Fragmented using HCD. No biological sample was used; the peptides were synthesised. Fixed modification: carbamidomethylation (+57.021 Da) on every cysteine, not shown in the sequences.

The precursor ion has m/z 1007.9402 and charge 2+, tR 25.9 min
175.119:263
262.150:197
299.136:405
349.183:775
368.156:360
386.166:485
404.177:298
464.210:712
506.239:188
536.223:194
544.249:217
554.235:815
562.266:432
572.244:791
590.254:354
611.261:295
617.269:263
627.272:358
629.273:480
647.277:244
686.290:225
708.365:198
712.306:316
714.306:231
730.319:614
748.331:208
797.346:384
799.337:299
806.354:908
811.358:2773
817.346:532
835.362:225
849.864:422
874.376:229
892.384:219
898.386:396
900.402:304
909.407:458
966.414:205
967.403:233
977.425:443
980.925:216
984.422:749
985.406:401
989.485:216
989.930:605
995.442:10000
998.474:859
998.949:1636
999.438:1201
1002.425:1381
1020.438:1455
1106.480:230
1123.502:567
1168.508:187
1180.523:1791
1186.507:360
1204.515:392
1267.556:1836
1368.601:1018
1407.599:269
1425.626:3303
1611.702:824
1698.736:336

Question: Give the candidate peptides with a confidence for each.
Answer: GGTTSWGTSGQPSPSYDSSR (very strong)

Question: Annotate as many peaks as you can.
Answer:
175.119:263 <y1>
262.150:197 <y2>
299.136:405 <b4-H2O>
349.183:775 <y3>
368.156:360 <?>
386.166:485 <b5-H2O>
404.177:298 <b5>
464.210:712 <y4>
506.239:188 <?>
536.223:194 <?>
544.249:217 <?>
554.235:815 <?>
562.266:432 <?>
572.244:791 <b6-H2O>
590.254:354 <b6>
611.261:295 <?>
617.269:263 <?>
627.272:358 <y5>
629.273:480 <b7-H2O>
647.277:244 <b7>
686.290:225 <?>
708.365:198 <?>
712.306:316 <?>
714.306:231 <y6>
730.319:614 <b8-H2O>
748.331:208 <b8>
797.346:384 <y15-H2O²⁺>
799.337:299 <?>
806.354:908 <y15²⁺>
811.358:2773 <y7>
817.346:532 <b9-H2O>
835.362:225 <b9>
849.864:422 <y16²⁺>
874.376:229 <b10-H2O>
892.384:219 <b10>
898.386:396 <y8>
900.402:304 <y17²⁺>
909.407:458 <?>
966.414:205 <?>
967.403:233 <?>
977.425:443 <y9-H2O>
980.925:216 <?>
984.422:749 <?>
985.406:401 <?>
989.485:216 <?>
989.930:605 <?>
995.442:10000 <y9>
998.474:859 <?>
998.949:1636 <?>
999.438:1201 <?>
1002.425:1381 <b11-H2O>
1020.438:1455 <b11>
1106.480:230 <y10-NH3>
1123.502:567 <y10>
1168.508:187 <?>
1180.523:1791 <y11>
1186.507:360 <b13-H2O>
1204.515:392 <b13>
1267.556:1836 <y12>
1368.601:1018 <y13>
1407.599:269 <?>
1425.626:3303 <y14>
1611.702:824 <y15>
1698.736:336 <y16>